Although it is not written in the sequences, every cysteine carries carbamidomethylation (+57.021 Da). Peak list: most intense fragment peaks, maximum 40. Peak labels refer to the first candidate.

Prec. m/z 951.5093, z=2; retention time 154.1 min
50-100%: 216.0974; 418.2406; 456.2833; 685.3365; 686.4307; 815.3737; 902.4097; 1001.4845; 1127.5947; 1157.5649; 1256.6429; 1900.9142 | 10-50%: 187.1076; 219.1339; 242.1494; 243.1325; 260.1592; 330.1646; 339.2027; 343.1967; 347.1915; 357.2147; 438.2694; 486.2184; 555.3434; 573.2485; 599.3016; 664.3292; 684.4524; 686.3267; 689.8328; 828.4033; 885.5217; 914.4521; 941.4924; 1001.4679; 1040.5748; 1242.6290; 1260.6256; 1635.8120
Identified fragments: {"y2 +QL": 260.1592, "y3 +S": 347.1915, "y12": 1260.6256, "b2 +VS": 187.1076, "b4 +LG": 357.2147, "b5 +V": 456.2833, "b6 +V": 555.3434, "b12": 1127.5947, "y2-H2O": 242.1494, "y2-NH3": 243.1325, "y3-NH3": 330.1646, "y12-H2O": 1242.6290, "b4-H2O": 339.2027, "b5-H2O": 438.2694, "GVVS internal": 343.1967, "PTSAE internal": 486.2184, "PTSAEI internal": 599.3016}
Best candidate: VSLGVVSPTSAEITDVSQL [90%]
Modified residues: none | Formula: C82H140N20O31 | Calculated monoisotopic mass: 1900.9993 Da | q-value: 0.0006 | Peptide ends: one end was not made by the enzyme | Order not fixed by the main ion series: V1-S2, L3-G4, P8-E12, I13-V16, Q18-L19

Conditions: In terms of species, the sample is from Schaalia odontolytica. Recorded for this sample: material: cell wall; medium: brain heart infusion (BHI) broth; time: 24 h growth; extract: mutanolysin-released cell wall proteins. For digestion, trypsin was used. Instrument: Orbitrap Fusion.